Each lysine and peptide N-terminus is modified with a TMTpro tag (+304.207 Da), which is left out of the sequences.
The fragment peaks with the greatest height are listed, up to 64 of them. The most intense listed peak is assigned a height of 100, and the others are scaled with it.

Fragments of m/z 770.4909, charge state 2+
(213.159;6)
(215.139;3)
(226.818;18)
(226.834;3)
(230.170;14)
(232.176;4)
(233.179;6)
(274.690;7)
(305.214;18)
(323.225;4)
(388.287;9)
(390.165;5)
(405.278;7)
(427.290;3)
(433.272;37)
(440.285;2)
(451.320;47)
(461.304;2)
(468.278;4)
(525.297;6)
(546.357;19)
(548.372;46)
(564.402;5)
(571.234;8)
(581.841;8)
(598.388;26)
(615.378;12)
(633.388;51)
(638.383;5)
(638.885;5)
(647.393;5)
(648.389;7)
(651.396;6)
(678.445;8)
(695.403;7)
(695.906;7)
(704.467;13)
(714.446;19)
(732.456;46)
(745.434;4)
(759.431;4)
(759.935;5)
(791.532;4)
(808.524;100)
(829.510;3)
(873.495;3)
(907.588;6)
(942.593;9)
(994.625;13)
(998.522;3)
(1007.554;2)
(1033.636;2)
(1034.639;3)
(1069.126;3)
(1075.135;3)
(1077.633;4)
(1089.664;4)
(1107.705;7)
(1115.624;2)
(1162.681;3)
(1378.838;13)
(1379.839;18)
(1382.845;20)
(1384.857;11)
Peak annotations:
  451.320 y1
  598.388 y2
  808.524 y4
  907.588 y5
  994.625 y6
  1107.705 y7
  433.272 b1
  546.357 b2
  633.388 b3
  732.456 b4
  829.510 b5
  942.593 b6
  1089.664 b7
  615.378 b3-H2O
  714.446 b4-H2O
  405.278 a1
  305.214 tag ion
Candidates, best first: {"QISVPIFK": "99%"}
Backbone bonds with an ion: 7 of 7
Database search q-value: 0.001
Neutral mass: 1538.967 Da
Order taken from the database: none

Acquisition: Organism: Bdellovibrio bacteriovorus HD100. Recorded for this sample: strain: HD100 and K-12 MG1655; material: cell pellet; genotype: wild type; medium: Ca/HEPES buffer. Protease used: trypsin. The spectra were recorded on Orbitrap Fusion Lumos.